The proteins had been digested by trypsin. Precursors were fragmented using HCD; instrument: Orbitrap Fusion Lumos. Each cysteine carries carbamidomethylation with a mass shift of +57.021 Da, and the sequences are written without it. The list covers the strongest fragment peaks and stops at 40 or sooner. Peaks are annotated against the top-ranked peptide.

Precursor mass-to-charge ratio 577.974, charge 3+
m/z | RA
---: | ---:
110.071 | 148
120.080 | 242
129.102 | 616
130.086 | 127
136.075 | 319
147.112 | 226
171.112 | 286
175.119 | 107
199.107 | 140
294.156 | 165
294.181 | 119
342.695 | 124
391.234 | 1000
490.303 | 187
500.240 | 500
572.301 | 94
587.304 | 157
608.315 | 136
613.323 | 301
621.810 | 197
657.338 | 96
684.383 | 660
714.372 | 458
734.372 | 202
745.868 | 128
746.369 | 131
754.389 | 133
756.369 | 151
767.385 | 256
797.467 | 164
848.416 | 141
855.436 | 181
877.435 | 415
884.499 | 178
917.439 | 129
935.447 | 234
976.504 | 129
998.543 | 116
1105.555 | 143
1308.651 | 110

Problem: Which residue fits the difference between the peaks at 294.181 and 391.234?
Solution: The spacing of 97.053 matches proline (P), whose residue mass is 97.053.

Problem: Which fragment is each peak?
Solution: 147.112 -> y1, 294.181 -> y2, 391.234 -> y3, 490.303 -> y4, 684.383 -> y6, 342.695 -> y6^2+, 797.467 -> y7, 884.499 -> y8, 998.543 -> y9, 745.868 -> y13^2+, 587.304 -> b5, 294.156 -> b5^2+, 734.372 -> b6, 848.416 -> b7, 935.447 -> b8, 1105.555 -> b10, 621.810 -> b11^2+, 129.102 -> y1-H2O, 130.086 -> y1-NH3, 917.439 -> b8-H2O, 572.301 -> p-NH3^3+, 171.112 -> int IG, 110.071 -> immonium H, 120.080 -> immonium F, 746.369 -> y13^2+ isotope

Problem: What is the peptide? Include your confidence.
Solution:
1. KLTDEFNSIGHVPFK	99%
Probable second peptide in the scan: TPPQGFQVYTLGMHR/3 at m/z 577.96, with 175.119 -> y1, 199.107 -> b2, 500.240 -> y4, 613.323 -> y5, 714.372 -> y6, 756.369 -> b7, 855.436 -> b8, 877.435 -> y7, 976.504 -> y8, 1308.651 -> y11